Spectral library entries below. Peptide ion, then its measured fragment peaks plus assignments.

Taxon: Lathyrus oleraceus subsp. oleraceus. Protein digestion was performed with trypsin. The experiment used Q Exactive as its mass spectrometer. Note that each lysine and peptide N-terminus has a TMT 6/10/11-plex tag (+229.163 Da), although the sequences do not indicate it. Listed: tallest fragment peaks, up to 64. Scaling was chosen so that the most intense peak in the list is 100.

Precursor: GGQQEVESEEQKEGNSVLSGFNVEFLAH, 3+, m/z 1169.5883
110.07  47 "immonium H"
120.08  22 "immonium F"
156.08  100 "y1+"
181.11  3
209.10  13 "y2-H2O+"
214.12  5 "int. NV"
227.11  37 "y2+"
229.12  5 "int. EV"
230.17  30 "whole tag"
233.16  3
249.12  3 "int. EF-CO"
253.25  35
255.26  40
259.27  37
262.12  6 "int. FN"
277.12  3 "int. EF"
287.19  5 "b1+"
319.14  4 "int. GFN"
340.20  8 "y3+"
343.16  4 "int. NVE"
344.21  6 "b2+"
371.24  4
406.17  4 "int. SGFN"
444.28  8 "a3+"
472.27  13 "b3+"
487.26  5 "y4+"
489.30  3
572.34  5 "a4+"
600.33  15 "b4+"
701.38  9 "a5+"
715.46  6
729.37  41 "b5+"
800.44  4 "a6+"
828.44  20 "b6+"
929.49  3 "a7+"
957.48  19 "b7+"
958.98  6 "b13++"
1031.02  4
1044.52  8 "b8+"
1065.53  3
1173.56  7 "b9+"
1302.60  7 "b10+"
1430.66  6 "b11+"
1759.92  7 "a12+"
1787.92  19 "b12+"
1888.96  6 "a13+"
1916.96  12 "b13+"
1973.98  7 "b14+"
2069.98  5
2088.02  27 "b15+"
2139.01  4
2147.05  19 "a16+"
2157.04  21 "b16-H2O+"
2174.04  4
2175.06  33 "b16+"
2228.12  6
2246.13  17 "a17+"
2256.11  16 "b17-H2O+"
2274.13  22 "b17+"
2359.21  3 "a18+"
2387.21  17 "b18+"
2456.23  6 "b19-H2O+"
2531.27  12 "b20+"
2792.37  8 "b22+"
Confidence: 99%

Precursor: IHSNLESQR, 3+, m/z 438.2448
110.07  69 "immonium H"
112.09  15 "immonium R-NH3"
116.07  4
158.09  8 "y1-NH3+"
173.15  5
175.12  25 "y1+"
176.16  6
200.14  5
202.08  5 "int. SN"
216.10  11 "int. SQ"
226.67  4
230.17  100 "whole tag"
253.25  62
255.26  55
257.26  49
259.26  48
269.12  5
270.14  8
270.18  7
286.15  11 "y2-NH3+"
297.19  4
303.18  5 "y2+"
309.68  5
315.26  35 "a1+"
318.19  7
318.69  5
329.24  5
332.19  15 "b4-H2O++"
332.68  4 "b4-NH3++"
338.15  4
343.25  70 "b1+"
345.20  4
356.16  7
373.18  8 "y3-NH3+"
375.23  7
376.28  7
379.24  10
390.21  36 "y3+"
452.32  81 "a2+"
458.28  4
480.31  82 "b2+"
501.24  9 "y4-H2O+"
515.30  4
519.25  19 "y4+"
521.34  11
523.04  4
549.33  23 "b3-H2O+"
567.34  22 "b3+"
572.32  8
592.38  12
632.34  17 "y5+"
642.32  9
681.39  16 "b4+"
702.43  9
717.41  4
746.38  5 "y6+"
757.35  5
775.47  7
809.20  4
833.41  5 "y7+"
874.54  21
1004.23  4
1176.84  5
1280.04  5
Confidence: 99%

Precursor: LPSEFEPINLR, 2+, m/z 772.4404
110.07  5
112.09  2 "immonium R-NH3"
120.08  6 "immonium F"
159.09  2
173.15  4
175.12  12 "y1+"
183.15  5
185.09  3
186.15  4
188.16  6
200.14  3
211.14  3
227.10  2
228.13  3
229.17  3
229.19  2
230.17  100 "whole tag"
253.25  52
255.25  44
257.26  33
259.27  28
277.12  3
288.20  2 "y2+"
296.12  3 "int. PSE-H2O"
314.13  4 "int. PSE"
315.18  4
315.26  29 "a1+"
325.19  9 "int. PIN"
333.16  2
343.25  25 "b1+"
351.31  3
376.28  11
385.22  5 "y3-NH3+"
461.20  3 "int. PSEF"
472.30  7
489.36  2
505.32  3
562.25  2
572.36  2
590.25  6 "int. PSEFE"
595.36  4 "y5-NH3+"
600.35  9
612.38  20 "y5+"
628.39  2 "a4+"
656.38  7 "b4+"
713.44  6
715.46  5
718.43  2
803.45  5 "b5+"
831.51  2
888.50  6 "y7+"
904.50  3 "a6+"
932.49  10 "b6+"
940.57  4
1017.54  2 "y8+"
1104.57  3 "y9+"
1183.60  2 "y10-H2O+"
1201.62  27 "y10+"
1314.71  3
1368.72  2
1385.74  3
1387.73  3
1388.76  3
1543.85  3
Confidence: 99%

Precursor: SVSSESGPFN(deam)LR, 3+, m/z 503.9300
110.07  3
116.07  3
120.08  6 "immonium F"
136.08  4
155.08  6 "int. GP"
156.11  3
158.61  4
175.12  31 "y1+"
176.16  4
181.06  5
194.64  3
199.07  6 "int. SE-H2O"
201.12  3
217.08  3 "int. SE"
217.13  10 "int. PF-CO"
230.17  32 "whole tag"
245.13  3 "int. PF"
246.18  3
248.18  4
253.25  29
255.26  32
259.27  42
271.18  8 "y2-NH3+"
287.19  4
288.20  100 "y2+"
315.18  9
317.20  27 "b1+"
358.23  4
360.16  10 "int. PFN(deam)"
372.28  3
376.28  22
388.28  11 "a2+"
398.26  4 "b2-H2O+"
400.28  6
403.23  9 "y3+"
416.27  33 "b2+"
442.32  3
447.31  7
475.31  5 "a3+"
485.29  19 "b3-H2O+"
487.31  5
489.35  4
529.32  9
548.36  6
550.30  24 "y4+"
562.34  10 "a4+"
572.32  31 "b4-H2O+"
590.33  29 "b4+"
600.35  3
647.35  26 "y5+"
650.40  4
657.38  4
658.36  5
691.38  9 "a5+"
704.37  10 "y6+"
719.38  15 "b5+"
731.42  3
741.40  5
759.41  6
778.41  3
791.41  11 "y7+"
867.84  3
884.68  3
1286.70  4
Confidence: 99%